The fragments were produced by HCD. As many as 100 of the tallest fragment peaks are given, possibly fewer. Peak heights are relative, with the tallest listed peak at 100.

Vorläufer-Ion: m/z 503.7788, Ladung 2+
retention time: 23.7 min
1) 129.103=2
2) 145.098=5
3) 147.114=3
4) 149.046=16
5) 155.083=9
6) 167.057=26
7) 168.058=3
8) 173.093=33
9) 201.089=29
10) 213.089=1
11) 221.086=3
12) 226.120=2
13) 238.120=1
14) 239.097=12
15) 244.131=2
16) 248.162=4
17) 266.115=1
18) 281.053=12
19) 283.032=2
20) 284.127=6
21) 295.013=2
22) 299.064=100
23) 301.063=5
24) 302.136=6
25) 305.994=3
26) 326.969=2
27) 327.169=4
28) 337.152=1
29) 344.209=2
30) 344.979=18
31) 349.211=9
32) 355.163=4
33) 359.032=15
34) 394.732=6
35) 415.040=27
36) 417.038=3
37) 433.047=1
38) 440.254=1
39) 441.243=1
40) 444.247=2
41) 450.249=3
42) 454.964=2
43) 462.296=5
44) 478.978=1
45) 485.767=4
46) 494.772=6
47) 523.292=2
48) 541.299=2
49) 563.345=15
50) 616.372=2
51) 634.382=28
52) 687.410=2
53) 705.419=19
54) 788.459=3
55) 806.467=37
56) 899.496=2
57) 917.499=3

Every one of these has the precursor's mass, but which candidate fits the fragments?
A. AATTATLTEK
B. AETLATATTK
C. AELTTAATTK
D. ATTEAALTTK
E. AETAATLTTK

Final answer: E, AETAATLTTK.

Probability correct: 99%
Peak identities:
y1-H2O: 129.103
y1: 147.114
a2: 173.093
b2: 201.089
internal TAA-H2O: 226.120
internal TAA: 244.131
y2: 248.162
b3-H2O: 284.127
b3: 302.136
y7-H2O++: 344.209
y3: 349.211
b4-H2O: 355.163
y8-H2O++: 394.732
y4: 462.296
p-H2O++: 494.772
y5: 563.345
y6-H2O: 616.372
y6: 634.382
y7-H2O: 687.410
y7: 705.419
y8-H2O: 788.459
y8: 806.467
y9-H2O: 917.499